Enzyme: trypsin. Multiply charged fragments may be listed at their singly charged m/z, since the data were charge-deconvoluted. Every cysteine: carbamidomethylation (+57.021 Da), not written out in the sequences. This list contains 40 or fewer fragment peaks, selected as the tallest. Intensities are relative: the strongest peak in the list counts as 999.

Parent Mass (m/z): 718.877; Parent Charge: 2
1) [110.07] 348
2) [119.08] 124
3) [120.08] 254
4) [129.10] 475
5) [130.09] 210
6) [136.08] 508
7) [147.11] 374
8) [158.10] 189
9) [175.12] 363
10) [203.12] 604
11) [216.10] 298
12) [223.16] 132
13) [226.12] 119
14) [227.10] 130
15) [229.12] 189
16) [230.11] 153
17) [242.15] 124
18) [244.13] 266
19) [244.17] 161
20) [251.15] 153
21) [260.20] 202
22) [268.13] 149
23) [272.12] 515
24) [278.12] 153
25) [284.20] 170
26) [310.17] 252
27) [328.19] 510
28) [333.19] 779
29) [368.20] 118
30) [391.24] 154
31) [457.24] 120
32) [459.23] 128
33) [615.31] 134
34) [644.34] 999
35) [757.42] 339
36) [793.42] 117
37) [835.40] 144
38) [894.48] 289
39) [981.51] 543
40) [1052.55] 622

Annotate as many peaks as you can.
110.07 = imm H | 175.12 = y1 | 223.16 = internal-HL-CO | 244.13 = a3 | 251.15 = internal-HL | 272.12 = b3 | 284.20 = internal-VIA | 333.19 = y3 | 644.34 = y6 | 757.42 = y7 | 793.42 = b8 | 894.48 = y8 | 981.51 = y9 | 1052.55 = y10

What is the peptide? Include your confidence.
#1 N(deam)GVIASHLPVDGTR: 0.95

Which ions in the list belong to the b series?
b3 and b8.

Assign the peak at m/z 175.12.
The peak at m/z 175.12 is assigned to y1, which represents the last residue (R), charge 1+.

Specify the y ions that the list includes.
y1, y3, y6, y7, y8, y9 and y10.

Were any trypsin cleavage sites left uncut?
Missed sites: 0.